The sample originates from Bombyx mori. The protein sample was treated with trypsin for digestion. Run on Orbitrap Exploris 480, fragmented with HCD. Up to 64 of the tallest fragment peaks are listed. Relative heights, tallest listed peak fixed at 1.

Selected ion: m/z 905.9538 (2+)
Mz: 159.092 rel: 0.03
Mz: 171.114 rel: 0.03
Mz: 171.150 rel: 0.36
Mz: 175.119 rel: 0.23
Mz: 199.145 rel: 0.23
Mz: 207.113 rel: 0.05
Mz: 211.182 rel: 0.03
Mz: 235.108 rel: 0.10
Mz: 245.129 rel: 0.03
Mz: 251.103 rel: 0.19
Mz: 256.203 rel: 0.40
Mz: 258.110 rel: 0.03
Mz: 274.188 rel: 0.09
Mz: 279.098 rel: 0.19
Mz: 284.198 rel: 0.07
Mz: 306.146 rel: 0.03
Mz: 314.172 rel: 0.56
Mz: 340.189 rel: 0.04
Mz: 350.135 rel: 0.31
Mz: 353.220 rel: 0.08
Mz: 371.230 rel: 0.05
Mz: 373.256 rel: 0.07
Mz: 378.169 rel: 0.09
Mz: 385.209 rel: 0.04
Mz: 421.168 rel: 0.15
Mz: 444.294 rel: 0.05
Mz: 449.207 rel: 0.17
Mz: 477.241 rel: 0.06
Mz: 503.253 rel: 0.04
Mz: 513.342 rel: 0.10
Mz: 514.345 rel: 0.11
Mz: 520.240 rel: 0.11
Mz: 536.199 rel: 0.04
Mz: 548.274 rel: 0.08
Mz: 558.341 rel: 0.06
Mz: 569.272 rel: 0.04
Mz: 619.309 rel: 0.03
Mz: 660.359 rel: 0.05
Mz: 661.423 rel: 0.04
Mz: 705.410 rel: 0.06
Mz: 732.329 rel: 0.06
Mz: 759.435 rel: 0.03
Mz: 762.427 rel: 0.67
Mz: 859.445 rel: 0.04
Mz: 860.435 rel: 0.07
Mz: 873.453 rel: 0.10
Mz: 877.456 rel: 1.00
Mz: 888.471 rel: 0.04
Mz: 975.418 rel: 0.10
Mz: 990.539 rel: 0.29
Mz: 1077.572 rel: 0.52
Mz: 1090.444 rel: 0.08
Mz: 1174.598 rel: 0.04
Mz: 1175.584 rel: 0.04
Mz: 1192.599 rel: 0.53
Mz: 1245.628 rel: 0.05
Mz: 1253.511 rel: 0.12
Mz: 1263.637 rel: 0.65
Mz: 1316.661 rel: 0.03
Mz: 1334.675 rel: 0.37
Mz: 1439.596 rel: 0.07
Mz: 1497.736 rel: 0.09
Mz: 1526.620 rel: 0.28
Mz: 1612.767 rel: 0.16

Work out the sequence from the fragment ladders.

Precursor record: m/z 905.9538 | charge 2+ | neutral mass 1809.893 Da.

The y ladder begins at 19.018 (water plus a proton) and is read from the C-terminus:
y1 175.119: +156.101 = R
y2 274.188: +99.069 = V
y3 373.256: +99.068 = V
y4 444.294: +71.038 = A
y5 558.341: +114.047 = N
y6 705.410: +147.069 = F
y7 762.427: +57.017 = G
y8 877.456: +115.029 = a gap consistent with D
y9 990.539: +113.083 = L/I
y10 1077.572: +87.033 = S
y11 1192.599: +115.027 = D
y12 1263.637: +71.038 = A
y13 1334.675: +71.038 = A
y14 1497.736: +163.061 = Y
y15 1612.767: +115.031 = D
MH+ exceeds the last y ion by 198.13, corresponding to a gap consistent with V + V

From the N-terminus, the b series, with one proton (1.007) as its origin:
b2 199.145: +198.138 = a gap consistent with V + V
b3 314.172: +115.027 = D
b4 477.241: +163.069 = Y
b5 548.274: +71.033 = A
b6 619.309: +71.035 = A

Combined: <198.138>DYAADSL<115.029>GFNAVVR. These steps give only the mass of each gap. I and L are not distinguished.

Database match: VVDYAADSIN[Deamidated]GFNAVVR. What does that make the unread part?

198.138 = VV (calculated 198.137)
115.029 = N[Deamidated] (calculated 115.027)
The peptide's calculated mass is 1809.890 Da.

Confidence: 99%
Assignments:
int. AV: 171.114
a2: 171.150
y1: 175.119
b2: 199.145
int. YA-CO: 207.113
int. YA: 235.108
int. DY-CO: 251.103
int. AAD: 258.110
y2: 274.188
int. DY: 279.098
int. YAA: 306.146
b3: 314.172
int. DYA: 350.135
y3: 373.256
int. VDY: 378.169
y4: 444.294
int. VDYA: 449.207
b4: 477.241
b5: 548.274
y5: 558.341
b6: 619.309
y6: 705.410
y7: 762.427
y8-NH3: 860.435
y8: 877.456
y9: 990.539
y10: 1077.572
y11-H2O: 1174.598
y11: 1192.599
y12-H2O: 1245.628
y12: 1263.637
y13-H2O: 1316.661
y13: 1334.675
y14: 1497.736
y15: 1612.767